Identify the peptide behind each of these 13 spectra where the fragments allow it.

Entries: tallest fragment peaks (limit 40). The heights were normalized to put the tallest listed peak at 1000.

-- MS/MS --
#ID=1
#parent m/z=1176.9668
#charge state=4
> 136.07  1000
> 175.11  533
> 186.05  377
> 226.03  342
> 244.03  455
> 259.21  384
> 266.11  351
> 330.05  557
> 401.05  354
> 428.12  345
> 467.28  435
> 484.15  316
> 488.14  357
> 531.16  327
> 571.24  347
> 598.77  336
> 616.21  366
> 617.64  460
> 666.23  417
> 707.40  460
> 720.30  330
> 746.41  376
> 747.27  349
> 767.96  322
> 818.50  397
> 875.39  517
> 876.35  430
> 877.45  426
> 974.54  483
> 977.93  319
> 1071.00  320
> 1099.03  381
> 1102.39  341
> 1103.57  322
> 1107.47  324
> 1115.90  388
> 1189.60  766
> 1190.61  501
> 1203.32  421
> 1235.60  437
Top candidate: no reliable match

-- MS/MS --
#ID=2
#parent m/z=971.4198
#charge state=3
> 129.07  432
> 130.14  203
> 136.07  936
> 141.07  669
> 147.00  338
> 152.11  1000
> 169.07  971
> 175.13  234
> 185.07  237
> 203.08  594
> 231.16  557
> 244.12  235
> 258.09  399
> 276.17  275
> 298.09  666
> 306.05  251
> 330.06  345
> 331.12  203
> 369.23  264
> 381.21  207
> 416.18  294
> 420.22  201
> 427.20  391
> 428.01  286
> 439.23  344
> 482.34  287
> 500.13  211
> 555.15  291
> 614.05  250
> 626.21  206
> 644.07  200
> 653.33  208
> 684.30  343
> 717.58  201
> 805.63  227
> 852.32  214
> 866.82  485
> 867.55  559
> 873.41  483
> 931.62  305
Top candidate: no reliable match

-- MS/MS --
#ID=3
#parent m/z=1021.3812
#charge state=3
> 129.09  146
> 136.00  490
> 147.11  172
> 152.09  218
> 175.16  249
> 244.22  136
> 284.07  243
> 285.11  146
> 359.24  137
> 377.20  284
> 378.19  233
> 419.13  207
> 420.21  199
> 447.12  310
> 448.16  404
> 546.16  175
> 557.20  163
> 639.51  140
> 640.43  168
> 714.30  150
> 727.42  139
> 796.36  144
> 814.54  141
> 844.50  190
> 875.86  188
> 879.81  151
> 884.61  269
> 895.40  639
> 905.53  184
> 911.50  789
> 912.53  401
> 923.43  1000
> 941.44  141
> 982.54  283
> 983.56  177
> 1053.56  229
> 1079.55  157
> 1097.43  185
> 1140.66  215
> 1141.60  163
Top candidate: unidentified

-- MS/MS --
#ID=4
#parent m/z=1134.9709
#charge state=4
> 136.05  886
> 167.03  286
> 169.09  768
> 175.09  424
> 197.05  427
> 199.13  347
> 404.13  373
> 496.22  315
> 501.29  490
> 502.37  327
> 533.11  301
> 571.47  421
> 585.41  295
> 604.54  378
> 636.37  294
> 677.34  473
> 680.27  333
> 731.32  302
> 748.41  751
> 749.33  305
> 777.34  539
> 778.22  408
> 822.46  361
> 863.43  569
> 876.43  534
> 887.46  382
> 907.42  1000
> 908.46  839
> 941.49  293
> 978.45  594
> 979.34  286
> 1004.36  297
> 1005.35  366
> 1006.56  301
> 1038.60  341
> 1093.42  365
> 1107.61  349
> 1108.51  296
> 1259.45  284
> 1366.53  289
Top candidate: unknown

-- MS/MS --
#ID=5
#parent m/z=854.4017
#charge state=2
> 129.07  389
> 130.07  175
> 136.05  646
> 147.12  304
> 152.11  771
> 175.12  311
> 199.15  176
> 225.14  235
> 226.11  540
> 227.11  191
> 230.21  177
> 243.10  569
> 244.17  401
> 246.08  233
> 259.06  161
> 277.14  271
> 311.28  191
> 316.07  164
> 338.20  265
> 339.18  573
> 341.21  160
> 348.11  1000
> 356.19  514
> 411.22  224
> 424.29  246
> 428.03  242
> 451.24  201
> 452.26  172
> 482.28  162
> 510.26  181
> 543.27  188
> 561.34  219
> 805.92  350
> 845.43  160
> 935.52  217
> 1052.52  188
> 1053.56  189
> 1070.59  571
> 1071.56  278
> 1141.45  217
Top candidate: QNLLAPQNAVSS[Phospho]EEK
Est. probability: 0.55
Close rivals: QNLLAPQNAVS[Phospho]SEEK (0.40)
The site of the modification is ambiguous.
Interpreted peaks (top candidate): 147.12 y1, 243.10 b2, 356.19 b3, 129.07 y1-H2O, 259.06 y2-NH3, 561.34 y5-H3PO4, 1070.59 y10-H3PO4, 1141.45 y11-H3PO4, 225.14 b2-H2O, 226.11 b2-NH3, 338.20 b3-H2O, 339.18 b3-NH3, 451.24 b4-H2O

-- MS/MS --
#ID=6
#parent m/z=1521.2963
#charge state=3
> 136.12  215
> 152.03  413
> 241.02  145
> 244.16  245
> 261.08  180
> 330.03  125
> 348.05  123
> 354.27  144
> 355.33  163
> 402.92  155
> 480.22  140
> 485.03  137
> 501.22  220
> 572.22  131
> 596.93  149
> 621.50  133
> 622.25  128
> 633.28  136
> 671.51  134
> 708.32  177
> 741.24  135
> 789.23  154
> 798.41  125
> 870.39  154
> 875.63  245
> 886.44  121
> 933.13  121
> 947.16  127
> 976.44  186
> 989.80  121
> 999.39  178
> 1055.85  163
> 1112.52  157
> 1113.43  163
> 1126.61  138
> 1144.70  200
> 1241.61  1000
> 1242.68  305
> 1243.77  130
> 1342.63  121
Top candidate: no peptide assigned

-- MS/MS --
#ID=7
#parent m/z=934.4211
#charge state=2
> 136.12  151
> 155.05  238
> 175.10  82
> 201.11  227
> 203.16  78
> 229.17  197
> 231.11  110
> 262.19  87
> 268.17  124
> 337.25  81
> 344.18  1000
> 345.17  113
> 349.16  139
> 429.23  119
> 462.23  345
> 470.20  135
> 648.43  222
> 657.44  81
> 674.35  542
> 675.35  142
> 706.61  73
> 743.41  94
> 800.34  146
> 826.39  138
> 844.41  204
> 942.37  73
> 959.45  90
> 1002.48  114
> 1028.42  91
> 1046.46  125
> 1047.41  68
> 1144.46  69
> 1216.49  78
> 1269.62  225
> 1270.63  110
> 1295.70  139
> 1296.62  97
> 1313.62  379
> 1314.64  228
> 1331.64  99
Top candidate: IDDIPGLSDTS[Phospho]PDLSSR
Est. probability: 0.95
Precursor error: +1.5 ppm | Bonds covered: 10 of 16 | Order not shown by the fragments: I1-D2, P5-L7, S8-D9, T10-S11, P12-D13
Interpreted peaks: 175.10 y1, 262.19 y2, 349.16 y3, 462.23 y4, 674.35 y6, 942.37 y8, 1144.46 y10, 706.61 y13(2+), 229.17 b2, 344.18 b3, 743.41 y7-H3PO4, 844.41 y8-H3PO4, 959.45 y9-H3PO4, 1046.46 y10-H3PO4, 1216.49 y12-H3PO4, 1313.62 y13-H3PO4, 201.11 a2, 429.23 a4, 657.44 y13-H3PO4(2+) or y6-NH3, 675.35 y6 M+1, 1047.41 y10-H3PO4 M+1

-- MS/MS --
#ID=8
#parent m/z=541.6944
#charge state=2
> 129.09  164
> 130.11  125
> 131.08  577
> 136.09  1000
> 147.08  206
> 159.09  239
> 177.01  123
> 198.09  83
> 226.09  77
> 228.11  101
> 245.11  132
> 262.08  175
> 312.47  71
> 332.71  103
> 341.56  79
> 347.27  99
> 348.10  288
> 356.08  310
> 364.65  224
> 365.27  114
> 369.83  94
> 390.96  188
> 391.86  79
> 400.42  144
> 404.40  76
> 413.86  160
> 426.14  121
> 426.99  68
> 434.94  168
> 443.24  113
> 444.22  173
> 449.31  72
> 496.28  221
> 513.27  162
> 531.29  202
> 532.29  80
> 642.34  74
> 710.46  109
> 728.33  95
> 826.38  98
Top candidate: SAS[Phospho]QSS[Phospho]LDK
Est. probability: 0.80
Close rivals: SAS[Phospho]QS[Phospho]SLDK (0.15)
The site of the modification is ambiguous.
Interpreted peaks (top candidate): 147.08 y1, 262.08 y2, 159.09 b2, 129.09 y1-H2O, 245.11 y2-NH3, 444.22 y4-H3PO4, 531.29 y5-H3PO4, 826.38 y7-H3PO4, 413.86 y7-H3PO4(2+), 449.31 y8-H3PO4(2+), 228.11 b3-H3PO4, 356.08 b4-H3PO4, 443.24 b5-H3PO4, 131.08 a2, 532.29 y5-H3PO4 M+1

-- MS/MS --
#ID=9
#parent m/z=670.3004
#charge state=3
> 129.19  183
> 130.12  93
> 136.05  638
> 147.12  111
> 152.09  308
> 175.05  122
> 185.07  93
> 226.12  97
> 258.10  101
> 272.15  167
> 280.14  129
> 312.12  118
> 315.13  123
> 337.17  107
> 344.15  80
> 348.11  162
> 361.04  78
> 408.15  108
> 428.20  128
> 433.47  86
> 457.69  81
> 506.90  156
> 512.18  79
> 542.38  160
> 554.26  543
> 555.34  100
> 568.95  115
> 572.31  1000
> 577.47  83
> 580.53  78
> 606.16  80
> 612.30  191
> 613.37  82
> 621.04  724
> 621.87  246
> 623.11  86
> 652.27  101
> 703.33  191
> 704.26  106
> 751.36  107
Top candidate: not identified

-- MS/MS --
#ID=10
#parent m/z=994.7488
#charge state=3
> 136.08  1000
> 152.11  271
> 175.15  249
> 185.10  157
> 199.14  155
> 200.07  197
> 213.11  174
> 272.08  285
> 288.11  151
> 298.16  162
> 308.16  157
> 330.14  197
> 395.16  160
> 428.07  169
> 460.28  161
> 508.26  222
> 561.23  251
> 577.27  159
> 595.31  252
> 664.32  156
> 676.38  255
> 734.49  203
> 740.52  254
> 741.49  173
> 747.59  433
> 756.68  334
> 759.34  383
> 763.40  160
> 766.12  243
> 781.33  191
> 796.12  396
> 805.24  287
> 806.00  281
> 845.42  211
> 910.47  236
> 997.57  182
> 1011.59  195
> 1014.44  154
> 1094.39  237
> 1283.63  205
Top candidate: no confident match

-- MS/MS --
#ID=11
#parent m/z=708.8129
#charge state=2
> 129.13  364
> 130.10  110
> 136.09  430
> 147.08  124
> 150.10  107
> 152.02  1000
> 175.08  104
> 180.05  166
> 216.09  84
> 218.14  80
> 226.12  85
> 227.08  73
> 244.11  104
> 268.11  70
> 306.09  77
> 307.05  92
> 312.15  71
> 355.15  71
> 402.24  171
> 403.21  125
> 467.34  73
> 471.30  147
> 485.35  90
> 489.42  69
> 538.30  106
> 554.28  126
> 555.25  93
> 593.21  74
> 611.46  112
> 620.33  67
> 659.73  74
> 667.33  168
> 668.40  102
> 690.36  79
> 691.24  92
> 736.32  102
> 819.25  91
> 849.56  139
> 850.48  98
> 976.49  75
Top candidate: NEKLS[Phospho]PVS[Phospho]PSAK
Est. probability: 0.99
Precursor error: +1.0 ppm | Bonds covered: 5 of 11 | Order not shown by the fragments: N1-E2, K3-L4, S5-S8, P9-S10
Interpreted peaks: 147.08 y1, 218.14 y2, 402.24 y4, 244.11 b2, 485.35 b4, 129.13 y1-H2O, 471.30 y5-H3PO4, 667.33 y7-H3PO4, 538.30 y10-H3PO4(2+), 226.12 b2-H2O, 355.15 b3-NH3, 467.34 b4-H2O, 554.28 b5-H3PO4, 216.09 a2

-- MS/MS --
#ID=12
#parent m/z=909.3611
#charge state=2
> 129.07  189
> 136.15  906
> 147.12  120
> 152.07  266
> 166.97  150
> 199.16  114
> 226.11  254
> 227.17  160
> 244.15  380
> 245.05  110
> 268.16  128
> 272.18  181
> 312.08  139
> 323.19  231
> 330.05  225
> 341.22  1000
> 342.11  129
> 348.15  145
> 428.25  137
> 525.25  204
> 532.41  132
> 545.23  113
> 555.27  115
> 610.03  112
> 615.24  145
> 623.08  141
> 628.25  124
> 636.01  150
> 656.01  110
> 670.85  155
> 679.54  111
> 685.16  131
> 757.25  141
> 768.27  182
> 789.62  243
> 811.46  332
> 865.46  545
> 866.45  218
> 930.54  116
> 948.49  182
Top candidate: TT[Phospho]PS[Phospho]PKT[Phospho]PPGSGEPPK
Est. probability: 0.60
Close rivals: T[Phospho]TPS[Phospho]PKT[Phospho]PPGSGEPPK (0.20); T[Phospho]T[Phospho]PSPKT[Phospho]PPGSGEPPK (0.15)
The site of the modification is ambiguous.
Interpreted peaks (top candidate): 147.12 y1, 244.15 y2, 341.22 y3, 865.46 y9, 129.07 y1-H2O, 226.11 y2-H2O, 323.19 y3-H2O, 948.49 y10-H3PO4, 670.85 y13-H3PO4(2+), 525.25 b9-H3PO4(2+), 768.27 y14(2+) or y8, 866.45 y9 M+1

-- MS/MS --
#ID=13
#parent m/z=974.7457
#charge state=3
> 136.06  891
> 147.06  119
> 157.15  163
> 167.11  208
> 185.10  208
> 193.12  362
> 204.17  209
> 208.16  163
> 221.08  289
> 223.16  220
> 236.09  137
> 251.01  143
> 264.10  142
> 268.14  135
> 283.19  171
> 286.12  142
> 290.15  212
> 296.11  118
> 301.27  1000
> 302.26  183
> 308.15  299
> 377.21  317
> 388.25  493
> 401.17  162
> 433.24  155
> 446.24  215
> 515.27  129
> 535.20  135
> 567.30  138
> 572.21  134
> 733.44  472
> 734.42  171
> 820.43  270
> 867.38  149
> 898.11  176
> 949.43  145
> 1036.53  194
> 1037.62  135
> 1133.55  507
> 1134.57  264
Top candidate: unassigned

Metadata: In terms of species, the sample is from Mus musculus. Note that the instrument was Orbitrap Fusion Lumos. Expect fragment mass errors of up to 0.5 m/z.